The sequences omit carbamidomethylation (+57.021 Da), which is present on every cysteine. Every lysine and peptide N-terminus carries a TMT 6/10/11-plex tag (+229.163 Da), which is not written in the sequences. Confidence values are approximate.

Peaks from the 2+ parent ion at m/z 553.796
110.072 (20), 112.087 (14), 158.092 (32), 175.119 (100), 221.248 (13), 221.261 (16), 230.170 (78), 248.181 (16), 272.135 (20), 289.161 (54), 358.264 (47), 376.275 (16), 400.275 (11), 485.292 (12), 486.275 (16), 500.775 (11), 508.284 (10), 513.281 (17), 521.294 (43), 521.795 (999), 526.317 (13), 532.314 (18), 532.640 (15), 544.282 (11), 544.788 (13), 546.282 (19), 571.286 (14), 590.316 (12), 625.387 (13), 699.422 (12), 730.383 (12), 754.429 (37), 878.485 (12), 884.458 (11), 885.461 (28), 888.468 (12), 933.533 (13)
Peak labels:
* 175.119 = y1 +R
* 289.161 = y3 +GG
* 730.383 = y7
* 590.316 = b3 +M[Oxidation]VN
* 158.092 = y1-NH3
* 272.135 = y3-NH3
* 526.317 = b3-CH4SO
* 625.387 = b4-CH4SO
* 754.429 = b5-CH4SO
* 521.795 = precursor-CH4SO++
* 544.788 = precursor-H2O++
* 112.087 = imm R-NH3
* 230.170 = tag ion
Top hit: M[Oxidation]VNVEGGR
Confidence: moderate, 70%

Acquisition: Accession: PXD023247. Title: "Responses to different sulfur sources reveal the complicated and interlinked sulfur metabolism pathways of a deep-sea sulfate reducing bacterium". Species of origin: Oceanidesulfovibrio marinus. Conditions of this sample: run type: fraction series; strain: CS1; material: cells. The peptides come from proteins digested with trypsin. Instrument and fragmentation method: Q Exactive Plus, HCD.